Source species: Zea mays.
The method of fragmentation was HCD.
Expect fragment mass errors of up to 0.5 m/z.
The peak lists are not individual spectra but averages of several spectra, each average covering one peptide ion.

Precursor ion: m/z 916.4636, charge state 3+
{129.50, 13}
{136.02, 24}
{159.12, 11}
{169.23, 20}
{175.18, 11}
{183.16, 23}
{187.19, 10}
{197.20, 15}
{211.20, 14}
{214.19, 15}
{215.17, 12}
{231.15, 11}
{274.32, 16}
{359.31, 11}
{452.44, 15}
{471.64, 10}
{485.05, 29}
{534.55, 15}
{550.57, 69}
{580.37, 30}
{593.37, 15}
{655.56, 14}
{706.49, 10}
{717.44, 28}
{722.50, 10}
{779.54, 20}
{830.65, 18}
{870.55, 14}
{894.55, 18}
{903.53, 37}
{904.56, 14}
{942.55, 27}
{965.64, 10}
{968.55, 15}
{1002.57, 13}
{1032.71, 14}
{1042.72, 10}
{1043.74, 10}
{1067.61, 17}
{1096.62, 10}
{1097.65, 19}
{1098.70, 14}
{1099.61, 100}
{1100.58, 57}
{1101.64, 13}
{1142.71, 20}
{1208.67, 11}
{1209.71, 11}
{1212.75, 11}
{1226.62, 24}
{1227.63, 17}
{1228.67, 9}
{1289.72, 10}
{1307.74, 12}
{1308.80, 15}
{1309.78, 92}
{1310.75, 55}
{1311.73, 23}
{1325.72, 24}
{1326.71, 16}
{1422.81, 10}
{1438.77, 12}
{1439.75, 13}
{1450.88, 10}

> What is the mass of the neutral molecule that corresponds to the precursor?
Multiplying (m/z − 1.00728) by 3 gives a neutral mass of 2746.369 Da.

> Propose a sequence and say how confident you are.
1. EEPFMVHNLEVIPLPVWHGQGYR | 99%

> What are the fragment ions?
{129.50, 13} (?)
{136.02, 24} (immonium Y)
{159.12, 11} (immonium W)
{169.23, 20} (?)
{175.18, 11} (y1)
{183.16, 23} (?)
{187.19, 10} (?)
{197.20, 15} (?)
{211.20, 14} (?)
{214.19, 15} (?)
{215.17, 12} (?)
{231.15, 11} (a2)
{274.32, 16} (?)
{359.31, 11} (y6^2)
{452.44, 15} (y7^2)
{471.64, 10} (?)
{485.05, 29} (?)
{534.55, 15} (?)
{550.57, 69} (y9^2)
{580.37, 30} (y5)
{593.37, 15} (?)
{655.56, 14} (y11^2)
{706.49, 10} (?)
{717.44, 28} (y6)
{722.50, 10} (?)
{779.54, 20} (?)
{830.65, 18} (y21^3)
{870.55, 14} (b7)
{894.55, 18} (?)
{903.53, 37} (y7)
{904.56, 14} (y7+i)
{942.55, 27} (?)
{965.64, 10} (?)
{968.55, 15} (?)
{1002.57, 13} (y8)
{1032.71, 14} (?)
{1042.72, 10} (?)
{1043.74, 10} (?)
{1067.61, 17} (?)
{1096.62, 10} (?)
{1097.65, 19} (b9)
{1098.70, 14} (b9+i)
{1099.61, 100} (y9)
{1100.58, 57} (y9+i)
{1101.64, 13} (?)
{1142.71, 20} (?)
{1208.67, 11} (b10-H2O)
{1209.71, 11} (b10-H2O+i)
{1212.75, 11} (y10)
{1226.62, 24} (b10)
{1227.63, 17} (b10+i)
{1228.67, 9} (?)
{1289.72, 10} (?)
{1307.74, 12} (b11-H2O)
{1308.80, 15} (?)
{1309.78, 92} (y11 or y22^2)
{1310.75, 55} (?)
{1311.73, 23} (?)
{1325.72, 24} (b11)
{1326.71, 16} (b11+i)
{1422.81, 10} (y12)
{1438.77, 12} (b12)
{1439.75, 13} (b12+i)
{1450.88, 10} (?)

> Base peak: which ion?
The identity of the m/z 1099.61 peak is y9: the last 9 residues (PVWHGQGYR), charge 1+.